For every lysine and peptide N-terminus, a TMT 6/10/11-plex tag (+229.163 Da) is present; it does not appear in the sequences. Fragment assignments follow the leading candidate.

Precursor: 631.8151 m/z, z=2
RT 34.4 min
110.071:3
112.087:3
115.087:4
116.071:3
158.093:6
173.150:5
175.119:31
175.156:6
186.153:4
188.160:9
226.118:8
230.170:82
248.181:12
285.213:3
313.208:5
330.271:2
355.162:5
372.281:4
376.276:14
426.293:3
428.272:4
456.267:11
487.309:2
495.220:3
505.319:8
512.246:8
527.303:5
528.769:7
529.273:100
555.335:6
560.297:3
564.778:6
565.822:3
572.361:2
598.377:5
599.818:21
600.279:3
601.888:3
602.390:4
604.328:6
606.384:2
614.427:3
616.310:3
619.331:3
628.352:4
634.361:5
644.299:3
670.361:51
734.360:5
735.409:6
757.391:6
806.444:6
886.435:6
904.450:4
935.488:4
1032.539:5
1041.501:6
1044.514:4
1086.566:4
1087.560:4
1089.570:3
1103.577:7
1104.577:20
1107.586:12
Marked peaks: y1 (175.119); y4 (529.273); y5 (644.299); y7 (886.435); b3 (619.331); b4 (734.360); y1-NH3 (158.093); y4-NH3 (512.246); b2-CH4SO (426.293); b3-CH4SO (555.335); b4-CH4SO (670.361); prec-CH4SO++ (599.818); internal-PQE (355.162); imm(R-NH3) (112.087); whole tag (230.170)
Possible identities: {"M(+15.99)LEDPQER": "95%"}
Modified residues: oxidation on M1; Monoisotopic mass: 1261.6175 Da; Explained intensity: 56%; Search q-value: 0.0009; Source protein: Probable ATP-dependent RNA helicase DDX23 (DDX23, Q9BUQ8); Residues: 205-212; Observed mass: 1261.616 Da; Residues whose order the peaks leave open: L2-E3, P5-E7

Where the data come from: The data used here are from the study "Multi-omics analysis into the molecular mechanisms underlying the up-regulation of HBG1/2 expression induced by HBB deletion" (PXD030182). Taxon: Homo sapiens. Conditions of this sample: strain: HUDEP2; material: cells; mixed conditions: wild type and HBB knockout. Protease: trypsin. The instrument was LTQ Orbitrap, and the fragmentation method was HCD.